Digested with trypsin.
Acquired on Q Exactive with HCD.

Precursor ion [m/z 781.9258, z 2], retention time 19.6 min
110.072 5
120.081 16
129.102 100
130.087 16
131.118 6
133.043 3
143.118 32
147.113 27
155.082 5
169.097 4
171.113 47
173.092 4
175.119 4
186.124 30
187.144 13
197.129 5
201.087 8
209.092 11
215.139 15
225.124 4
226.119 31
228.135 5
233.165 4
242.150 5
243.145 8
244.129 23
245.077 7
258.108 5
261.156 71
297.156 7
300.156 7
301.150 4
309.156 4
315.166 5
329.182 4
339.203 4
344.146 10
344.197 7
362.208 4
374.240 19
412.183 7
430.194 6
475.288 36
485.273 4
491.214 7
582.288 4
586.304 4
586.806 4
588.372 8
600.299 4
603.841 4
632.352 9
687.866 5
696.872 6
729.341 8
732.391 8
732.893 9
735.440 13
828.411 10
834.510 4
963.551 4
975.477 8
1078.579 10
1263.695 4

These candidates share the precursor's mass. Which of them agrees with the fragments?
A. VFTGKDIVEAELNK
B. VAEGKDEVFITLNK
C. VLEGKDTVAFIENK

Answer: B
The number of matched b and y ions is 4 for A, 21 for B and 3 for C.

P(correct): 99%
Peak labels:
| m/z | ion |
|---|---|
| 120.081 | immonium F |
| 129.102 | y1-H2O |
| 130.087 | y1-NH3 |
| 143.118 | a2 |
| 147.113 | y1 |
| 171.113 | b2 |
| 173.092 | internal AE-CO |
| 186.124 | internal GK |
| 187.144 | internal IT-CO |
| 197.129 | internal IT-H2O |
| 201.087 | internal AE |
| 215.139 | internal IT |
| 228.135 | internal LN |
| 243.145 | y2-H2O |
| 244.129 | y2-NH3 |
| 245.077 | internal DE |
| 258.108 | internal AEG |
| 261.156 | y2 |
| 297.156 | internal EGK-H2O |
| 300.156 | b3 |
| 301.150 | internal GKD |
| 315.166 | internal EGK |
| 329.182 | internal TLN |
| 344.146 | internal DEV |
| 344.197 | internal FIT-H2O |
| 362.208 | internal FIT |
| 374.240 | y3 |
| 430.194 | internal EGKD |
| 475.288 | y4 |
| 485.273 | b5 |
| 491.214 | internal DEVF |
| 582.288 | b6-H2O |
| 586.304 | b11-H2O(2+) |
| 586.806 | b11-H2O(2+) 13C |
| 588.372 | y5 |
| 600.299 | b6 |
| 603.841 | y10(2+) |
| 632.352 | y11(2+) |
| 687.866 | y12-H2O(2+) |
| 696.872 | y12(2+) |
| 729.341 | b7 |
| 732.391 | y13(2+) |
| 732.893 | y13(2+) 13C |
| 735.440 | y6 |
| 828.411 | b8 |
| 834.510 | y7 |
| 963.551 | y8 |
| 975.477 | b9 |
| 1078.579 | y9 |
| 1263.695 | y11 |